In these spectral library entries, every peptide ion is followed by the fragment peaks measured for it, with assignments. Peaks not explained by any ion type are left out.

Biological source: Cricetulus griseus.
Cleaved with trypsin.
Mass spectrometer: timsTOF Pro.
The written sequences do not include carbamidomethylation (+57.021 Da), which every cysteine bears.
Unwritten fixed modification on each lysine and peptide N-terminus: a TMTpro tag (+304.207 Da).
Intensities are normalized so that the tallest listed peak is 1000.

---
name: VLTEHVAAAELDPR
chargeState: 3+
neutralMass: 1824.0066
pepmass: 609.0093
masses: [110.072,158.093,175.119,201.087,255.146,272.172,376.290,404.283,500.277,517.368,563.333,598.845,600.402,618.414,719.462,729.445,747.455,771.400,842.434,941.505,983.582,1054.614]
heights: [1000,212,503,22,28,267,39,123,22,127,66,19,87,185,117,103,616,30,122,23,51,39]
ann: ["imm. H","y1-NH3","y1","internal-AE","y2-NH3","y2","a1","b1","y4","b2","b8 2+","b9 2+","b3-H2O","b3","a4","b4-H2O","b4","y7","y8","y9","b6","b7"]
Reliability: 99%